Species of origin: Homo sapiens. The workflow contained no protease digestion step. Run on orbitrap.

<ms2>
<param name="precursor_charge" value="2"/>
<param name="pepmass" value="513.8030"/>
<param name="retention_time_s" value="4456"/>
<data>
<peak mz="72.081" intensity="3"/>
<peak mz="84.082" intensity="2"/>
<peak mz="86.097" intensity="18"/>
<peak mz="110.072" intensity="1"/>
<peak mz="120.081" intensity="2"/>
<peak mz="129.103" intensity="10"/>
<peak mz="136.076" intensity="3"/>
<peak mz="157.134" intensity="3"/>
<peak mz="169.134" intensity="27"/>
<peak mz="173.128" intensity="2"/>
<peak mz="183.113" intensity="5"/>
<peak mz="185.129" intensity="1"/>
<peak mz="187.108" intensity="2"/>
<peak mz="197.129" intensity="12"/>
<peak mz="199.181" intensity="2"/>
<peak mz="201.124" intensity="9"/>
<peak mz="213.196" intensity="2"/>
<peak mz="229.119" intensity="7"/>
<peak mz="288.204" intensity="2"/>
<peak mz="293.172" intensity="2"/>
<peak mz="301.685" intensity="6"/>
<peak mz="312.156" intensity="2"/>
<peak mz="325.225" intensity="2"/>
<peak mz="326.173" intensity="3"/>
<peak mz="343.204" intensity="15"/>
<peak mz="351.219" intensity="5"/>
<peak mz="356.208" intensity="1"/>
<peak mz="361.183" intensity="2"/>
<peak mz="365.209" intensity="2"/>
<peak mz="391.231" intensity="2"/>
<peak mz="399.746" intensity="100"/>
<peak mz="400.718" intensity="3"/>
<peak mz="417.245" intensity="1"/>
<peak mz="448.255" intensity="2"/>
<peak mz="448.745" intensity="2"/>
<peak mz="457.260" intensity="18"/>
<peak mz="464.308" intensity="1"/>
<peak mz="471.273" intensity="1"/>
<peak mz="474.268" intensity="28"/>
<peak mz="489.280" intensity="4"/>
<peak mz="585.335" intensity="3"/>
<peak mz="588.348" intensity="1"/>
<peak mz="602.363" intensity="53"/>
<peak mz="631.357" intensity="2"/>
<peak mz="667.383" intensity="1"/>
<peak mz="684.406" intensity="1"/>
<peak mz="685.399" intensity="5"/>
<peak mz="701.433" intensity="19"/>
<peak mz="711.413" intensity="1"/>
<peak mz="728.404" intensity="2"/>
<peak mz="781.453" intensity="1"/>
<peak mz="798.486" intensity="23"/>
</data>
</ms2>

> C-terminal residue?
L/I, leucine or isoleucine.

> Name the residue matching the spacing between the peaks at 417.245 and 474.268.
Taking the difference yields 57.023, in agreement with glycine (G), residue mass 57.021.

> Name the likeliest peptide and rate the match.
LDPVKGERL
Match confidence: confident
Other candidates: none close

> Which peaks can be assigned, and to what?
* 72.081 = immonium V
* 84.082 = immonium K-NH3
* 86.097 = immonium L/I
* 169.134 = int(PV-CO)
* 197.129 = int(PV)
* 201.124 = a2
* 229.119 = b2
* 288.204 = y2
* 293.172 = y5-NH3 2+
* 301.685 = y5 2+
* 312.156 = int(DPV)
* 325.225 = int(PVK)
* 326.173 = b3
* 351.219 = y6 2+
* 391.231 = y7-NH3 2+
* 399.746 = y7 2+
* 417.245 = y3
* 448.255 = b8 2+
* 448.745 = y8-NH3 2+
* 457.260 = y8 2+
* 474.268 = y4
* 585.335 = y5-NH3
* 602.363 = y5
* 684.406 = y6-NH3
* 701.433 = y6
* 781.453 = y7-NH3
* 798.486 = y7